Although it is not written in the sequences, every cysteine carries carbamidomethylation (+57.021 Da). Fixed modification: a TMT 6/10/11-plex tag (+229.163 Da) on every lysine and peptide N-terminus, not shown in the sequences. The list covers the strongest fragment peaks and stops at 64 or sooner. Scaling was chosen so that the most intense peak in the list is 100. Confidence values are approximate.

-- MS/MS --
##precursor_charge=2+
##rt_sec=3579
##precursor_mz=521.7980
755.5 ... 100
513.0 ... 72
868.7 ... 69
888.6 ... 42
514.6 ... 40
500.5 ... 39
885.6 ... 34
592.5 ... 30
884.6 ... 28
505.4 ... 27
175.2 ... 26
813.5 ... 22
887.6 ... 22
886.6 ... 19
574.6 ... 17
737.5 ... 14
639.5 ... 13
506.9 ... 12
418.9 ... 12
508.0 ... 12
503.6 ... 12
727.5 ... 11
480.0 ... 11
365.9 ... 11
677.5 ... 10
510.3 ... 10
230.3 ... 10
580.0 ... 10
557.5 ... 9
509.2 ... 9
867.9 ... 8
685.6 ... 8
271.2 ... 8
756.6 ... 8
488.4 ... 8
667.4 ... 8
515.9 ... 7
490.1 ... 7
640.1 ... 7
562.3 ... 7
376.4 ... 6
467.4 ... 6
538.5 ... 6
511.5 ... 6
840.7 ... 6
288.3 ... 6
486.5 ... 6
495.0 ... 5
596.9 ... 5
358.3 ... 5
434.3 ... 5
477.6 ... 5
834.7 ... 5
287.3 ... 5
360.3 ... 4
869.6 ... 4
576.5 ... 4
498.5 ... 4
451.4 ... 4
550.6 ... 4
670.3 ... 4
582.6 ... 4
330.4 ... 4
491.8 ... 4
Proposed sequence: GAFSYLR (confidence 98%)
Elemental formula: C46[13C]4H76N11[15N]O12
Mass error: +0.4 ppm
Explained intensity: 44%
Cleavages seen: 6 of 6
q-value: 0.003
From protein: Striated muscle-specific serine/threonine-protein kinase (Speg, Q62407)
Residues: 1615-1621
Species: Mus musculus
Interpreted peaks:
y1+	175.2
y2-NH3+	271.2
b1+	287.3
y2+	288.3
a2+	330.4
b2+	358.3
y3-NH3+	434.3
y3+	451.4
b3+	505.4
p-H2O++	513.0
y4+	538.5
b4+	592.5
y5-H2O+	667.4
y5+	685.6
a5+	727.5
b5-H2O+	737.5
b5+	755.5
b6+	868.7
b6+ 13C	869.6

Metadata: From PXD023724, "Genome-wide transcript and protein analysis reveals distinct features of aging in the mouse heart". Origin (species): Mus musculus. Sample details: strain: Diversity Outbred; material: heart; mixed in run: 10 mice of ages 6, 12 and 18 months, both sexes. The digest was prepared with trypsin. Peptides were fragmented with CID and the spectra were recorded on Orbitrap Fusion. Fragment masses are of low resolution, good to about 0.5 m/z.